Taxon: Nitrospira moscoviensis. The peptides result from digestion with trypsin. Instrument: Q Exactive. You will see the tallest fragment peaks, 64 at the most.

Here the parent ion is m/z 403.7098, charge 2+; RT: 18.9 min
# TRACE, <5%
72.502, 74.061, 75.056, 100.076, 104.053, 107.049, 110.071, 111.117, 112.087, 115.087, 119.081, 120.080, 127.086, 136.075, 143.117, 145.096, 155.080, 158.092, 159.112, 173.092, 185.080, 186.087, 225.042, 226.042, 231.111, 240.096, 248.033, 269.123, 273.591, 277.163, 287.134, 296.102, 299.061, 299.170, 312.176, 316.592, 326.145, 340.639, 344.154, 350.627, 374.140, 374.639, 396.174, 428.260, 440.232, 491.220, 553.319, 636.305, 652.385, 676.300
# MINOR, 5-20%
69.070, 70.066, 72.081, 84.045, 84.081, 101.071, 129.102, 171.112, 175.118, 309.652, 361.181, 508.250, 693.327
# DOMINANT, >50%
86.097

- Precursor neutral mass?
  In daltons, 805.405, from (m/z − 1.00728) × 2.

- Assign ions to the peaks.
  175.118 is y1 +R, 361.181 is y3 +GE, 508.250 is y4 +F, 636.305 is y5 +Q, 693.327 is y6 +G, 171.112 is b2 +IG, 299.170 is b3 +Q, 158.092 is y1-17, 287.134 is y2-17, 344.154 is y3-17, 491.220 is y4-17, 309.652 is y5-18^2, 676.300 is y6-17, 143.117 is a2, 186.087 is internal GQ, 84.045 is Imm-E-18, 86.097 is Imm-L/I, 101.071 is Imm-Q, 112.087 is Imm-R-17, 120.080 is Imm-F

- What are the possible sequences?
  IGQFGER
Reliability: 0.99
Other candidates: none close

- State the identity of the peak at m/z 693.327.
  The signal at m/z 693.327 corresponds to y6, namely the last 6 residues (GQFGER), charge 1+.